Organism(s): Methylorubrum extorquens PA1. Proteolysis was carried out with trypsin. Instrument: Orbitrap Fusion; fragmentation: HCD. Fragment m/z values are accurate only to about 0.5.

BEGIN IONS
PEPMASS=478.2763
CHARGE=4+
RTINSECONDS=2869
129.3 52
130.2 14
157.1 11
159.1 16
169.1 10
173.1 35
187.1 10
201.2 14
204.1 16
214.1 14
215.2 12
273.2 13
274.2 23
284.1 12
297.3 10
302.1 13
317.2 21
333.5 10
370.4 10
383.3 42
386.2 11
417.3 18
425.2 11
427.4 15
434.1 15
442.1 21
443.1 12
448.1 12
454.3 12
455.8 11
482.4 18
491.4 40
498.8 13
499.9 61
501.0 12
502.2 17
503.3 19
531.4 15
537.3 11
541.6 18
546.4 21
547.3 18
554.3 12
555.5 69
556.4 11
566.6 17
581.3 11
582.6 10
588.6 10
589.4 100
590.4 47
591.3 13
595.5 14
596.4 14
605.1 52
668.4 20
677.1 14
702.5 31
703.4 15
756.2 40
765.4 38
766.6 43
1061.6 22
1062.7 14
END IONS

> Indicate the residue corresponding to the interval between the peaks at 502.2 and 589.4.
Between the peaks lies a gap of 87.2, matching serine (S), for which the residue mass is 87.0.

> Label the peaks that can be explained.
y2 204.1
b2 214.1
y3 317.2
b8(2+) or y4-H2O 427.4
b9(2+) 455.8
b10-H2O(2+) 482.4
b10(2+) 491.4
y5 502.2
b5-NH3 537.3
b11-H2O(2+) 546.4
b5 554.3
b11(2+) 555.5
y6 589.4
y6 isotope 590.4
b12(2+) 605.1
y7 702.5
y7 isotope 703.4
b7 766.6

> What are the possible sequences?
GRPKDLVSGAQVLSGQLGK (prob. 99%)

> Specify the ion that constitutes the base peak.
Peak m/z 589.4 -> y6: the last 6 residues (SGQLGK), charge 1+.